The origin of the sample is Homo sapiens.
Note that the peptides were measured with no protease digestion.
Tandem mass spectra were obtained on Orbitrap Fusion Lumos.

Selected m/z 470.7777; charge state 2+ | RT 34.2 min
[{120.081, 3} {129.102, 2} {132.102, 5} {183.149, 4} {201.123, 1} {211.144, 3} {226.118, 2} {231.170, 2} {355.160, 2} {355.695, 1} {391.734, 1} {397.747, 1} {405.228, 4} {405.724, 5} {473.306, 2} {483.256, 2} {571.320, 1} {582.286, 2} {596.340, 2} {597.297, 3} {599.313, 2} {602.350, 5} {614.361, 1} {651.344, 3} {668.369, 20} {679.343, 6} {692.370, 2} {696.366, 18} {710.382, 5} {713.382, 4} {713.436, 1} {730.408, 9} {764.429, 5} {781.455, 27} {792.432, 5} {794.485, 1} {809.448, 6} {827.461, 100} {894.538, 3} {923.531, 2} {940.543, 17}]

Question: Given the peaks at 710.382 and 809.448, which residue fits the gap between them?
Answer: The step is 99.066; valine (V) has residue mass 99.068 and matches it.

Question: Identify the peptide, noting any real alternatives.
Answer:
1. LPQEKNVL 99%

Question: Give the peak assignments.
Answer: y(1) 132.102; a(2) 183.149; b(2) 211.144; PQ internal 226.118; y(2) 231.170; PQE internal 355.160; b(6)^2 355.695; b(7)^2 405.228; y(7)-NH3^2 405.724; y(4) 473.306; PQEK internal 483.256; b(5) 596.340; PQEKN internal 597.297; y(5) 602.350; b(6)-H2O 692.370; PQEKNV internal 696.366; b(6) 710.382; y(6)-NH3 713.382; y(6) 730.408; a(7) 781.455; b(7) 809.448; y(7) 827.461; precursor 940.543

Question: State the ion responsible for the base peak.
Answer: The signal at m/z 827.461 is annotated y(7): the last 7 residues (PQEKNVL), charge 1+.